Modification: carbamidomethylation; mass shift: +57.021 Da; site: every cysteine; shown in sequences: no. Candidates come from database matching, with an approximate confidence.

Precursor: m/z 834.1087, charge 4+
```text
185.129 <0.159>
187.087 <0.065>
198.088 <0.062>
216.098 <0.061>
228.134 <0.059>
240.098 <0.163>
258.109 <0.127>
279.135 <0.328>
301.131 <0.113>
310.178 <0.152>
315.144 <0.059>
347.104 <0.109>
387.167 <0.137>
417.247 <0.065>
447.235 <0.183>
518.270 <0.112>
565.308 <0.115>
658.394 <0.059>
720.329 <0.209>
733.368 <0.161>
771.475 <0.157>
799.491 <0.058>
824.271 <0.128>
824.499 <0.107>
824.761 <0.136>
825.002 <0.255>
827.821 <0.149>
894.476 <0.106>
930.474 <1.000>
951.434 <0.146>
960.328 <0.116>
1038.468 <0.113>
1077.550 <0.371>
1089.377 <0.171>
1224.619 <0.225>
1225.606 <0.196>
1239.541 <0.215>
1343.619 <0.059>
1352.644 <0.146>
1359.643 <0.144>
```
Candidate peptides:
  AGWCADYNEPTSFLNTMLSDSSMNTAHYK with a sodium ion in place of a proton (+21.982 Da) (unlocalised) (low, 40%)
Observed mass: 3332.406 Da
What each peak is: 447.24 y3 | 1089.38 b9 | 733.37 y6 | 310.18 y2 | 951.43 y8 | 960.33 b8 | 1038.47 y9 | 518.27 y4 | 315.14 b3

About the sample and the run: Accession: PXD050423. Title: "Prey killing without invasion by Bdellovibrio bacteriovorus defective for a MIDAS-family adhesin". The sample: organism: Escherichia coli prey with Bdellovibrio bacteriovorus predator; strain: B. bacteriovorus HD100 Δbd0875 on E. coli S17-1; material: empty bdelloplasts enriched by Percoll gradient; genotype: predator deletion of bd0875 (MIDAS adhesin). Proteins were subjected to digestion with trypsin. Fragmentation was carried out by HCD, with Q Exactive as the instrument.